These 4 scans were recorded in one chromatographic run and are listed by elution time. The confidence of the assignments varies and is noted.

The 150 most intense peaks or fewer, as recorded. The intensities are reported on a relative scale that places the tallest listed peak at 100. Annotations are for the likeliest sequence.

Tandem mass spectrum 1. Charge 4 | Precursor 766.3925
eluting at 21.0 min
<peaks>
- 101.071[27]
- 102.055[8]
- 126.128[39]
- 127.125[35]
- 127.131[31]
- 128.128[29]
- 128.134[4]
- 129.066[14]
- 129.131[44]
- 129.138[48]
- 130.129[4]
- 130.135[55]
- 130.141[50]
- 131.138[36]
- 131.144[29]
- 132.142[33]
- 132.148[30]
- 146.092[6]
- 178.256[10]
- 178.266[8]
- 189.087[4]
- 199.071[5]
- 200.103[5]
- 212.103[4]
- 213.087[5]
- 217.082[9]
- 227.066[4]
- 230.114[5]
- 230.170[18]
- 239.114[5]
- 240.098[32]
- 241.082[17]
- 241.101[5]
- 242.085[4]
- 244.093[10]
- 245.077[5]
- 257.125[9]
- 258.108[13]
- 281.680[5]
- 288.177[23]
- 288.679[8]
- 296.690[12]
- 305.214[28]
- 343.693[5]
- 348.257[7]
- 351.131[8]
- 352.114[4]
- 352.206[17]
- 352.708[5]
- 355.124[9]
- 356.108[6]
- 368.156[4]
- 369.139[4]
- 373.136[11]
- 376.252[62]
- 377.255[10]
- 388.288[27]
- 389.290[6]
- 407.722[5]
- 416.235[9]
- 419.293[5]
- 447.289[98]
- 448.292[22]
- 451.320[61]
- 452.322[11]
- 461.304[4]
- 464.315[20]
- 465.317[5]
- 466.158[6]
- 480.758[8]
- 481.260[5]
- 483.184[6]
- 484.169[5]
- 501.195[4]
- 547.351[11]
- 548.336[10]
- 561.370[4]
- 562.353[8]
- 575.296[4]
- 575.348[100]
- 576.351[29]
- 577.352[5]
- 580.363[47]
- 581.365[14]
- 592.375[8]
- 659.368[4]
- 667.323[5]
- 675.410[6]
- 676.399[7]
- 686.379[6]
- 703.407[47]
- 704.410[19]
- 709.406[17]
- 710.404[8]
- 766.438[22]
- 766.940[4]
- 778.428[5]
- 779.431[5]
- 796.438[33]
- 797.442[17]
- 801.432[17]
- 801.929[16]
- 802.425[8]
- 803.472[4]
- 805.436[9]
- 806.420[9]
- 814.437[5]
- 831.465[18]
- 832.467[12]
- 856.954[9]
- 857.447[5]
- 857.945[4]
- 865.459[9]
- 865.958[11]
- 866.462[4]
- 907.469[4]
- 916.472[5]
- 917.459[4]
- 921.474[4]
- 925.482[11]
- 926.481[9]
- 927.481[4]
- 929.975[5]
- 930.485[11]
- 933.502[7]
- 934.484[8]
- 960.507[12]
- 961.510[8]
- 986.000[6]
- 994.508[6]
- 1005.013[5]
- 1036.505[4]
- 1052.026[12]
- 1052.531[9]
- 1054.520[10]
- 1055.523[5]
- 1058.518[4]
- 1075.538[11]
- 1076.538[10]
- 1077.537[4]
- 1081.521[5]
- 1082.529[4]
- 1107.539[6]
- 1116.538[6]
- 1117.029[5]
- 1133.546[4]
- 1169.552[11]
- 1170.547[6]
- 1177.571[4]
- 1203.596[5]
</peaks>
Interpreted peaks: 451.32 y1, 580.36 y2, 709.41 y3, 796.44 y4, 925.48 y5, 1054.52 y6, 1169.55 y7, 801.43 y8²⁺, 865.46 y9²⁺, 929.98 y10²⁺, 376.25 b1, 447.29 b2, 575.35 b3, 703.41 b4, 831.47 b5, 960.51 b6, 1075.54 b7, 1203.60 b8, 562.35 y2-H2O, 281.68 y2-H2O²⁺, 778.43 y4-H2O, 907.47 y5-H2O, 1036.51 y6-H2O, 856.95 y9-NH3²⁺, 921.47 y10-NH3²⁺, 1107.54 y13-NH3²⁺, 686.38 b4-NH3, 814.44 b5-NH3, 1058.52 b7-NH3, 348.26 a1, 419.29 a2, 547.35 a3, 675.41 a4, 803.47 a5, 189.09 ES-CO internal, 199.07 ES-H2O internal, 200.10 AQ internal, 217.08 ES internal, 227.07 ED-H2O internal, 230.11 QE-CO internal, 240.10 QE-H2O internal, 244.09 DQ internal, 245.08 ED internal, 257.13 QQ internal, 258.11 QE internal, 355.12 QED-H2O internal, 373.14 QED internal, 501.20 QQED internal, 548.34 K(+304.21)D internal, 561.37 QK(+304.21) internal, 676.40 QK(+304.21)D internal, 805.44 EQK(+304.21)D internal, 806.42 K(+304.21)DEE internal, 101.07 immonium Q, 102.06 immonium E, 305.21 cleaved tag, 126.13 reporter, 127.13 reporter, 127.13 reporter, 128.13 reporter, 128.13 reporter, 129.13 reporter, 129.14 reporter, 130.13 reporter, 130.14 reporter, 130.14 reporter, 131.14 reporter, 131.14 reporter, 132.14 reporter, 132.15 reporter, 241.10 QE-H2O internal isotope, 377.26 b1 isotope, 448.29 b2 isotope, 452.32 y1 isotope, 576.35 b3 isotope, 577.35 b3 2nd isotope, 581.37 y2 isotope, 704.41 b4 isotope, 710.40 y3 isotope, 779.43 y4-H2O isotope, 797.44 y4 isotope, 801.93 y8²⁺ isotope, 802.43 y8²⁺ 2nd isotope, 832.47 b5 isotope, 865.96 y9²⁺ isotope, 866.46 y9²⁺ 2nd isotope, 926.48 y5 isotope, 927.48 y5 2nd isotope, 961.51 b6 isotope, 1055.52 y6 isotope, 1076.54 b7 isotope, 1077.54 b7 2nd isotope, 1170.55 y7 isotope
Peptide candidates:
1. (+304.21)-AAQQQEDQEQK(+304.21)DEESEEK(+304.21) via the M+1 peak 0.70
2. (+304.21)-AAQQQEDQEQ(+0.98)K(+304.21)DEESEEK(+304.21) 0.10
3. (+304.21)-AAQQQEDQ(+0.98)EQK(+304.21)DEESEEK(+304.21) 0.05
Protein match: Immunoglobulin-binding protein 1 (Igbp1, Q61249)

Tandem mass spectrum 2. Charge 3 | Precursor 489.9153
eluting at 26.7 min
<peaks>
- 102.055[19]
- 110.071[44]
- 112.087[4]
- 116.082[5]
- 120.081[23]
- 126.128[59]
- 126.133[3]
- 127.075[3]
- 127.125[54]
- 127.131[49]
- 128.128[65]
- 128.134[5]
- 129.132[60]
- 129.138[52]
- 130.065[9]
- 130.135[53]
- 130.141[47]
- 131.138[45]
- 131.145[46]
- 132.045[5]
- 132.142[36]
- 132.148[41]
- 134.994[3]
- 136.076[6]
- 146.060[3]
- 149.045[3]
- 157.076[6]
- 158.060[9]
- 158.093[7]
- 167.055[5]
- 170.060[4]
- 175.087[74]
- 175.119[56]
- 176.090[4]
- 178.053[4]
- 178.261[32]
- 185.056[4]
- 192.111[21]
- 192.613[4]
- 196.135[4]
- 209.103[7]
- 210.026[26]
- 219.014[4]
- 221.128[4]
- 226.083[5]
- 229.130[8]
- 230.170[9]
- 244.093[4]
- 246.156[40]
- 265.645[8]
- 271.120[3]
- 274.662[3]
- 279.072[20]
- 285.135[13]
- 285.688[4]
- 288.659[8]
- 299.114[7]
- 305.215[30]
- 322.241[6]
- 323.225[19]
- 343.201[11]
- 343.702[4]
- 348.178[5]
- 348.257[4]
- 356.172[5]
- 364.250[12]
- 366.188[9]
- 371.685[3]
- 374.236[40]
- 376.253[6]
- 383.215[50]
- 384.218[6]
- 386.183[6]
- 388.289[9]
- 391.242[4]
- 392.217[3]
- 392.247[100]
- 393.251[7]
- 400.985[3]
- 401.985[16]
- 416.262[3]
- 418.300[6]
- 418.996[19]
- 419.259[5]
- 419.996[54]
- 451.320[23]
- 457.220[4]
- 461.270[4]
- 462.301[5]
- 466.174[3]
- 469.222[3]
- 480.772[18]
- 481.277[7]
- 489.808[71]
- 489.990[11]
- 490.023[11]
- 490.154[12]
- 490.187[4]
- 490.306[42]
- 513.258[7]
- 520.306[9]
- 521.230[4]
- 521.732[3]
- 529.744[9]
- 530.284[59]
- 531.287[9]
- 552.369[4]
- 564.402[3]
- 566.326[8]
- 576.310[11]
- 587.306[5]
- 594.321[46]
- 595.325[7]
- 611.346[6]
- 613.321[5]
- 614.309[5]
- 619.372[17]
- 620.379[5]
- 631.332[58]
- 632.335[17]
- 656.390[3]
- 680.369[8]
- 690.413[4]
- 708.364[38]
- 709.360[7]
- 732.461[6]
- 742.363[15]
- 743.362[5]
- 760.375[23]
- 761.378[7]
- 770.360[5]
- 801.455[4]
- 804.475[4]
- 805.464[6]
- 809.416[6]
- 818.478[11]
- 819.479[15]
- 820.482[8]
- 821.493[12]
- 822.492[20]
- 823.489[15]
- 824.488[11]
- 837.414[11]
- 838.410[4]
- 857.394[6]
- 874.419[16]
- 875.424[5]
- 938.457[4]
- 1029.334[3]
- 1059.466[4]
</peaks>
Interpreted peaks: 175.12 y1, 246.16 y2, 383.22 y3, 192.11 y3²⁺, 530.28 y4, 265.65 y4²⁺, 631.33 y5, 760.38 y6, 874.42 y7, 392.25 b1, 594.32 b2, 708.36 b3, 837.41 b4, 938.46 b5, 158.09 y1-NH3, 229.13 y2-NH3, 366.19 y3-NH3, 513.26 y4-NH3, 613.32 y5-H2O, 614.31 y5-NH3, 742.36 y6-H2O, 371.69 y6-H2O²⁺, 857.39 y7-NH3, 1059.47 y8-NH3, 529.74 y8-H2O²⁺, 576.31 b2-H2O, 364.25 a1, 566.33 a2, 680.37 a3, 809.42 a4, 209.10 HA internal, 226.08 NE-H2O internal, 244.09 NE internal, 285.14 FH internal, 356.17 FHA internal, 386.18 TFH internal, 457.22 TFHA internal, 102.06 immonium E, 110.07 immonium H, 112.09 immonium R-NH3, 120.08 immonium F, 305.22 cleaved tag, 126.13 reporter, 126.13 reporter, 127.13 reporter, 127.13 reporter, 128.13 reporter, 128.13 reporter, 129.13 reporter, 129.14 reporter, 130.14 reporter, 130.14 reporter, 131.14 reporter, 131.15 reporter, 132.14 reporter, 132.15 reporter, 192.61 y3²⁺ isotope, 384.22 y3 isotope, 393.25 b1 isotope, 531.29 y4 isotope, 595.33 b2 isotope, 632.34 y5 isotope, 743.36 y6-H2O isotope, 761.38 y6 isotope, 838.41 b4 isotope, 875.42 y7 isotope
Peptide candidates:
1. (+304.21)-SW(+15.99)NETFHAR 0.90
Calculated mass: 1466.7227 Da
Intensity explained: 63%
Bond coverage: 8 of 8
Protein match: ATP synthase peripheral stalk subunit d, mitochondrial (Atp5pd, Q9DCX2)
Order not shown by the fragments: none

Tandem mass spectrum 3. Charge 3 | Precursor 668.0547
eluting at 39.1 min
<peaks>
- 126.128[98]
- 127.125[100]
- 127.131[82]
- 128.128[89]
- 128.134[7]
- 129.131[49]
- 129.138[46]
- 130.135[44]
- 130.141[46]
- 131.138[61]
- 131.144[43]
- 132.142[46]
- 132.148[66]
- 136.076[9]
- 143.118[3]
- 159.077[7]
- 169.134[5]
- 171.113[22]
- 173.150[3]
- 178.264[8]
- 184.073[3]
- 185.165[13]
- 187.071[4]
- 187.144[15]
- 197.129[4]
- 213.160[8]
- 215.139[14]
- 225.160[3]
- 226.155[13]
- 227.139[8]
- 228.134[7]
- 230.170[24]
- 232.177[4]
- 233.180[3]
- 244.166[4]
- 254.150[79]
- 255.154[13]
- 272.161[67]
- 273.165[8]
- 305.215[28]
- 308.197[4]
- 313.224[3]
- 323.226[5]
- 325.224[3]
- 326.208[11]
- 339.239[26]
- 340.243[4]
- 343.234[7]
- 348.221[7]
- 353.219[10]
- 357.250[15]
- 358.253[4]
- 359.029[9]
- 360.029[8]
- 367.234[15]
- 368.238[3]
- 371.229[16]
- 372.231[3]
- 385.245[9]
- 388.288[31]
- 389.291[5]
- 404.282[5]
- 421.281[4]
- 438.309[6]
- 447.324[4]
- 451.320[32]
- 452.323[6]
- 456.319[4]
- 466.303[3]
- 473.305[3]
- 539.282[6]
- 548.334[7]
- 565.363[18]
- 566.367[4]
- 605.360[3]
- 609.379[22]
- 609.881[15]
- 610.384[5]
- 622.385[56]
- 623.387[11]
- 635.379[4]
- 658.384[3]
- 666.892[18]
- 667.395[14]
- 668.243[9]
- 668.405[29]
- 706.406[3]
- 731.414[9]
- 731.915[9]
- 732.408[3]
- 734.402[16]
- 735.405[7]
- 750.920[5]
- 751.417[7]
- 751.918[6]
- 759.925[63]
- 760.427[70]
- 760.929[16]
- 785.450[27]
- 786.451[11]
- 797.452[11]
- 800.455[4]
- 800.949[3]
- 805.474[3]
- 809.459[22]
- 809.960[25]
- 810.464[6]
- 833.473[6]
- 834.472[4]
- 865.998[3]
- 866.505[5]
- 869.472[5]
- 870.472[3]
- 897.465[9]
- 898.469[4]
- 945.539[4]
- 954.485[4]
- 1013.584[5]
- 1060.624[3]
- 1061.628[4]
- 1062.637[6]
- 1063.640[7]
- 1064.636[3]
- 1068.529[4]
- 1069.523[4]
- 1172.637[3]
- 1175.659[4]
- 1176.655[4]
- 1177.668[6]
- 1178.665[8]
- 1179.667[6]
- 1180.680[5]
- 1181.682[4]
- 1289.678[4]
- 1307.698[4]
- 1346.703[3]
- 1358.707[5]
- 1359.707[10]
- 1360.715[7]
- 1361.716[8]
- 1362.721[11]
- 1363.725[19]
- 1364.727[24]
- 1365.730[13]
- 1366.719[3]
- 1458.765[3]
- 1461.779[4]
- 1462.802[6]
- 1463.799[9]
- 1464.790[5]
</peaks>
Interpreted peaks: 451.32 y1, 565.36 y2, 622.39 y3, 785.45 y4, 609.38 y5²⁺, 731.41 y7²⁺, 759.93 y8²⁺, 809.46 y9²⁺, 866.00 y10²⁺, 171.11 b2, 272.16 b3, 385.25 b4, 548.33 y2-NH3, 605.36 y3-NH3, 658.38 y6-NH3²⁺, 750.92 y8-H2O²⁺, 751.42 y8-NH3²⁺, 800.46 y9-H2O²⁺, 254.15 b3-H2O, 367.23 b4-H2O, 466.30 b5-H2O, 143.12 a2, 244.17 a3, 357.25 a4, 159.08 GT internal, 185.17 LV-CO internal, 187.07 GE internal, 187.14 TL-CO internal, 197.13 TL-H2O internal, 213.16 LV internal, 215.14 TL internal, 371.23 GTLV internal, 734.40 GEDK(+304.21) internal, 136.08 immonium Y, 305.22 cleaved tag, 126.13 reporter, 127.13 reporter, 127.13 reporter, 128.13 reporter, 128.13 reporter, 129.13 reporter, 129.14 reporter, 130.14 reporter, 130.14 reporter, 131.14 reporter, 131.14 reporter, 132.14 reporter, 132.15 reporter, 255.15 b3-H2O isotope, 273.17 b3 isotope, 358.25 a4 isotope, 368.24 b4-H2O isotope, 372.23 GTLV internal isotope, 452.32 y1 isotope, 566.37 y2 isotope, 609.88 y5²⁺ isotope, 610.38 y5²⁺ 2nd isotope, 623.39 y3 isotope, 731.92 y7²⁺ isotope, 735.41 GEDK(+304.21) internal isotope, 751.92 y8-NH3²⁺ isotope, 760.43 y8²⁺ isotope, 760.93 y8²⁺ 2nd isotope, 786.45 y4 isotope, 809.96 y9²⁺ isotope, 810.46 y9²⁺ 2nd isotope, 866.51 y10²⁺ isotope
Peptide candidates:
1. IGTLVGEDK(+304.21)YGNK(+304.21) 0.99
Calculated mass: 2001.1392 Da
Intensity explained: 73%
Bond coverage: 10 of 12
Protein match: NADH dehydrogenase [ubiquinone] 1 alpha subcomplex subunit 12 (Ndufa12, Q7TMF3)
Order not shown by the fragments: I1-G2, E7-D8

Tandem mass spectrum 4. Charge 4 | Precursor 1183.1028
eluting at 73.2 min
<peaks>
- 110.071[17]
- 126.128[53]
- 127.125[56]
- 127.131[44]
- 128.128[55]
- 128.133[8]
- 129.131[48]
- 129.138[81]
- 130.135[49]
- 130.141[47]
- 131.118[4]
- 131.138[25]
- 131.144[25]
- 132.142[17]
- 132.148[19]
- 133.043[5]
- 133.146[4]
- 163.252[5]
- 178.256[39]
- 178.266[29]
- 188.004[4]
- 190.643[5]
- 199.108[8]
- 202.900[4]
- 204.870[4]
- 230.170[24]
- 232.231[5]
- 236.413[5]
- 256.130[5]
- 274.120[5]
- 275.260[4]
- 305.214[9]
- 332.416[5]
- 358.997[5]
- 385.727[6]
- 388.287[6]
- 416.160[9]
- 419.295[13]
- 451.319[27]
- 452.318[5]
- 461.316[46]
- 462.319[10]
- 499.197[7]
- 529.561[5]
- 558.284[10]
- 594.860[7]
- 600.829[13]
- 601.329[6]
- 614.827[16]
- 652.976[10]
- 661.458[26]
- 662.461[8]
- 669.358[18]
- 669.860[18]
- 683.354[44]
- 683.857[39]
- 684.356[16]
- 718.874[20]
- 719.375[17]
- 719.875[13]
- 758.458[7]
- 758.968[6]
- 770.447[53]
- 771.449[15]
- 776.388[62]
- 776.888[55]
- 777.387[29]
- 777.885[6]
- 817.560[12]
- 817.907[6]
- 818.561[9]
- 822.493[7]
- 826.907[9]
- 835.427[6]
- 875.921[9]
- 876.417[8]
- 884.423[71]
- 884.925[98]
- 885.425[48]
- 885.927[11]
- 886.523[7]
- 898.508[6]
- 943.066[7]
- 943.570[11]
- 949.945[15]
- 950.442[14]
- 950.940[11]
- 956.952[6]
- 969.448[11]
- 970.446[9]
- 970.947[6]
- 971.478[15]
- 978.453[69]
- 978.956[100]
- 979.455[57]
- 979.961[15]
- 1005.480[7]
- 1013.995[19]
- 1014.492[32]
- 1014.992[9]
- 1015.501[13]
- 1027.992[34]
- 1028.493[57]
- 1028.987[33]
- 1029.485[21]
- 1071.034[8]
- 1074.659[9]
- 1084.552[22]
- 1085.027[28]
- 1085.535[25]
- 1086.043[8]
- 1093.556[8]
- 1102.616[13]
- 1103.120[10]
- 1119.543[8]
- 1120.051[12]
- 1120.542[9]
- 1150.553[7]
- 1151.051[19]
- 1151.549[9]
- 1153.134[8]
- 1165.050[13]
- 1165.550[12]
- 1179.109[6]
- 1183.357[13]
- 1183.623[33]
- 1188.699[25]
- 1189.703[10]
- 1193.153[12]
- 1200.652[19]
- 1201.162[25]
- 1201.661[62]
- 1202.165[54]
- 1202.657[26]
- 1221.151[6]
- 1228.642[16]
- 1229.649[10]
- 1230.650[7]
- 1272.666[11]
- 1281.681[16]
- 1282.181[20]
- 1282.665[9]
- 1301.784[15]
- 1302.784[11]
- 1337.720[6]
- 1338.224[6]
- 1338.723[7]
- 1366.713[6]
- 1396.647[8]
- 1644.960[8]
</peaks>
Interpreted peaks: 451.32 y1, 661.46 y3, 817.56 y4, 1074.66 y6, 1188.70 y7, 594.86 y7²⁺, 1301.78 y8, 758.46 y10²⁺, 822.49 y11²⁺, 886.52 y12²⁺, 943.07 y13²⁺, 1337.72 y20²⁺, 461.32 b1, 770.45 b4, 385.73 b4²⁺, 898.51 b6, 558.28 b8²⁺, 1228.64 b9, 614.83 b9²⁺, 683.35 b10²⁺, 718.87 b11²⁺, 776.39 b12²⁺, 826.91 b13²⁺, 884.42 b14²⁺, 949.95 b15²⁺, 978.45 b16²⁺, 1027.99 b17²⁺, 1272.67 y19-NH3²⁺, 817.91 b13-H2O²⁺, 875.92 b14-NH3²⁺, 969.45 b16-H2O²⁺, 1200.65 a9, 199.11 PT internal, 256.13 PTG internal, 274.12 C(+57.02)L internal, 416.16 C(+57.02)PTG internal, 110.07 immonium H, 133.04 immonium C(cam), 305.21 cleaved tag, 126.13 reporter, 127.13 reporter, 127.13 reporter, 128.13 reporter, 128.13 reporter, 129.13 reporter, 129.14 reporter, 130.14 reporter, 130.14 reporter, 131.14 reporter, 131.14 reporter, 132.14 reporter, 132.15 reporter, 133.15 reporter, 452.32 y1 isotope, 462.32 b1 isotope, 662.46 y3 isotope, 683.86 b10²⁺ isotope, 684.36 b10²⁺ 2nd isotope, 719.38 b11²⁺ isotope, 719.88 b11²⁺ 2nd isotope, 771.45 b4 isotope, 776.89 b12²⁺ isotope, 777.39 b12²⁺ 2nd isotope, 777.89 b12²⁺ 3rd isotope, 818.56 y4 isotope, 876.42 b14-NH3²⁺ isotope, 884.93 b14²⁺ isotope, 885.43 b14²⁺ 2nd isotope, 885.93 b14²⁺ 3rd isotope, 943.57 y13²⁺ isotope, 950.44 b15²⁺ isotope, 950.94 b15²⁺ 2nd isotope, 978.96 b16²⁺ isotope, 979.46 b16²⁺ 2nd isotope, 979.96 b16²⁺ 3rd isotope, 1028.49 b17²⁺ isotope, 1028.99 b17²⁺ 2nd isotope, 1029.49 b17²⁺ 3rd isotope, 1189.70 y7 isotope, 1201.66 a9 isotope, 1202.66 a9 2nd isotope, 1229.65 b9 isotope, 1230.65 b9 2nd isotope, 1302.78 y8 isotope, 1338.22 y20²⁺ isotope, 1338.72 y20²⁺ 2nd isotope
Peptide candidates:
1. (+304.21)-RPPDAGGC(+57.02)LHADTDMGVLC(+57.02)PTGC(+57.02)TLQQTLLNQERPIK(+304.21) via the M+1 peak 0.30
2. (+304.21)-RPPDAGGC(+57.02)LHADTDMGVLC(+57.02)PTGC(+57.02)TLQQ(+0.98)TLLNQERPIK(+304.21) 0.10
3. (+304.21)-RPPDAGGC(+57.02)LHADTDMGVLC(+57.02)PTGC(+57.02)TLQ(+0.98)QTLLNQERPIK(+304.21) 0.05

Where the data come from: Species sampled: Mus musculus. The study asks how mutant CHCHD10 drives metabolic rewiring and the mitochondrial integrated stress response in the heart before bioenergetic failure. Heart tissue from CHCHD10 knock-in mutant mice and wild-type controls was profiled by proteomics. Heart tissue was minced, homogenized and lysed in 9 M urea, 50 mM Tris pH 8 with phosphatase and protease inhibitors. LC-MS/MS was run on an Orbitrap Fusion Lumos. Sample conditions: material: heart. Digestion of the proteins employed trypsin. The instrument was Orbitrap Fusion Lumos, and the fragmentation method was HCD.